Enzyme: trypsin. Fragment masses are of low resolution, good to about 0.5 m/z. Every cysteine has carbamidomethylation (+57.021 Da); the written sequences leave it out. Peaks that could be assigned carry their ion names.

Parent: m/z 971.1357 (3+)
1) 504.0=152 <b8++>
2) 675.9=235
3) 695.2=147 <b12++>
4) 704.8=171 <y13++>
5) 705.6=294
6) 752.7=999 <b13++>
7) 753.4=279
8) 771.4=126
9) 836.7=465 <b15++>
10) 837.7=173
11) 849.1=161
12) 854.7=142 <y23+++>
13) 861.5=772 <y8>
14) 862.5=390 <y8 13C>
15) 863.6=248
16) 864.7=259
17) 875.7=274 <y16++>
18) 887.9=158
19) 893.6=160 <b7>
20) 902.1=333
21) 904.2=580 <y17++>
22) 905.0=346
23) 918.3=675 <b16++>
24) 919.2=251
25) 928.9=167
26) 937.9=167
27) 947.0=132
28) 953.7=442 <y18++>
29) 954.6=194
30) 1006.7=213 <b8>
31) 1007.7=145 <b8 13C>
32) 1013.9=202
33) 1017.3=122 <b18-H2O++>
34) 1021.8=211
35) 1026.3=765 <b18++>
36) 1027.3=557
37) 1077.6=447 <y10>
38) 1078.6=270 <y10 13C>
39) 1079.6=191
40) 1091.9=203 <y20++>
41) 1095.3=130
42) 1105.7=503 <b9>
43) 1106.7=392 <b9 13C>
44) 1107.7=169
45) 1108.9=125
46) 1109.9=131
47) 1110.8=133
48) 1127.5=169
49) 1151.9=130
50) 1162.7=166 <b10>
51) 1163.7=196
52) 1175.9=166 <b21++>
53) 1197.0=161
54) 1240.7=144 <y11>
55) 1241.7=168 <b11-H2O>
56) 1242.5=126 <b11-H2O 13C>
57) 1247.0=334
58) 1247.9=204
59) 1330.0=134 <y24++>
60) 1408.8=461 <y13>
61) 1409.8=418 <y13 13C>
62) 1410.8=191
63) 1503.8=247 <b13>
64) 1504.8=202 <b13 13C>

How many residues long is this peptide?
Its length is 26 residues.

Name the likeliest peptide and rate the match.
RPPEHLYIVGPEDPAYTDPAMANAMR (prob. 0.99)

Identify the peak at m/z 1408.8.
m/z: 1408.8 | Ion: y13 | Description: the last 13 residues (PAYTDPAMANAMR), charge 1+

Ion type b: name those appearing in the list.
b7, b8, b9, b10, b12, b13, b15, b16, b18 and b21.

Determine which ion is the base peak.
The peak at m/z 752.7 is b13++: the first 13 residues (RPPEHLYIVGPED), charge 2+.